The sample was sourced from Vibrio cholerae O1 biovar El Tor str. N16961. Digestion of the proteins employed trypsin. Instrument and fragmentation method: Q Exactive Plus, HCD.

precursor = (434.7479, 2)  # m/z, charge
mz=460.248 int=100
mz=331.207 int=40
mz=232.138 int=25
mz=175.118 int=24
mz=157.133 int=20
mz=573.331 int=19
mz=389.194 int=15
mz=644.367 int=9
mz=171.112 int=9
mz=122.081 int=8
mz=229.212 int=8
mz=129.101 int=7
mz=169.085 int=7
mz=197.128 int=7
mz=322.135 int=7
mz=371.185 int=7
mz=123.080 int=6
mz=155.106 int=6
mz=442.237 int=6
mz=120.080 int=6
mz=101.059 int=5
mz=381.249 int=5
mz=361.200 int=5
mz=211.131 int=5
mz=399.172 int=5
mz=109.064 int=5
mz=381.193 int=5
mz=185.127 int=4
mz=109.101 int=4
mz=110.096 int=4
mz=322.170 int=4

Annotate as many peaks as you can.
175.118  y1 +R
232.138  y2 +G
331.207  y3 +V
460.248  y4 +E
573.331  y5 +I
644.367  y6 +A
442.237  y4-18
197.128  a2
157.133  internal LA-28
185.127  internal LA

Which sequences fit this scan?
[-17.0265]-QLAIEVGR
Certainty: 99%
Other candidates: none